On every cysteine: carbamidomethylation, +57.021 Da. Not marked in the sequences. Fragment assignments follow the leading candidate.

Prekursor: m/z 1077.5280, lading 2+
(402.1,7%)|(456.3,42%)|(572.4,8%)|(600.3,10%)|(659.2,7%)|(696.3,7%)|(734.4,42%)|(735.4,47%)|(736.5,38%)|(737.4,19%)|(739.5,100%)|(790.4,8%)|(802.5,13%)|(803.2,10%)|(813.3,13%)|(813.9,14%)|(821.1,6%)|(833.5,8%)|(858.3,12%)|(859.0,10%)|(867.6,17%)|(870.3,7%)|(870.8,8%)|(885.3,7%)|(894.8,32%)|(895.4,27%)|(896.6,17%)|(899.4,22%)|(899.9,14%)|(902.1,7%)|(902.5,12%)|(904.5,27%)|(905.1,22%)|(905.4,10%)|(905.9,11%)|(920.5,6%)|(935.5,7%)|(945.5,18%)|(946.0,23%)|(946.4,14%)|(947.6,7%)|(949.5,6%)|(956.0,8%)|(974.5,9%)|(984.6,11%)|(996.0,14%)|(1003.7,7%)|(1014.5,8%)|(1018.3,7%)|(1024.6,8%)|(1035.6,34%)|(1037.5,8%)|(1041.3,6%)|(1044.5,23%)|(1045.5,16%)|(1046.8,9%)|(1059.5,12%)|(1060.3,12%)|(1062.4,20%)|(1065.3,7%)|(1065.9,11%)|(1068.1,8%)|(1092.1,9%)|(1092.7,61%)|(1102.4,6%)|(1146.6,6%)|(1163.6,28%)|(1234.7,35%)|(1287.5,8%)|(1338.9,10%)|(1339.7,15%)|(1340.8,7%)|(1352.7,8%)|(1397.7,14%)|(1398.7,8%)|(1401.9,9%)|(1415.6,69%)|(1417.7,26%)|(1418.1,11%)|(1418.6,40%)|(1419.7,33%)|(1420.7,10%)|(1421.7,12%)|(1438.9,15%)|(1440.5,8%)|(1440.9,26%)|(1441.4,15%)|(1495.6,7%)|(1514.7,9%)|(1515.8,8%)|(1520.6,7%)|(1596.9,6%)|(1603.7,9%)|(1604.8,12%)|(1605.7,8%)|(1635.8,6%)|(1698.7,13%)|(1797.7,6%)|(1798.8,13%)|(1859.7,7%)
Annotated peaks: 456.3 = y4; 739.5 = y7 +PAD; 867.6 = y8 +Q; 1035.6 = y10 +PA; 1092.7 = y11 +G; 1163.6 = y12 +A; 1234.7 = y13 +A; 1596.9 = y17; 956.0 = y20++ +LSN; 984.6 = y21++ +G; 1287.5 = b15; 1415.6 = b16 +Q; 1698.7 = b19 +PAD; 1146.6 = y12-NH3; 902.5 = b10-H2O; 974.5 = b11-NH3; 1044.5 = b12-H2O; 1397.7 = b16-H2O
Top hit: DAGLSNTGGFAAGPAQPADPLAR (99%)
PTMs: none
Formula: C92H144N28O32
Calculated mass: 2153.0501 Da
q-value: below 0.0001
Organism: Prymnesium parvum
Order not fixed by the main ion series: D1-A2, L4-N6, T7-F10, P14-A15, P17-D19, P20-R23

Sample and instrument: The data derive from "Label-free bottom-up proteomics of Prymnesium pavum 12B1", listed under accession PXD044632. The sample comes from Prymnesium parvum. Recorded for this sample: strain: 12B1; material: lyophilized cell pellet; extract: tryptic peptides (urea/SDS lysate). Proteolysis was carried out with trypsin. The measurements used Orbitrap Fusion as the mass spectrometer and CID for fragmentation. Fragment masses are of low resolution, good to about 0.5 m/z.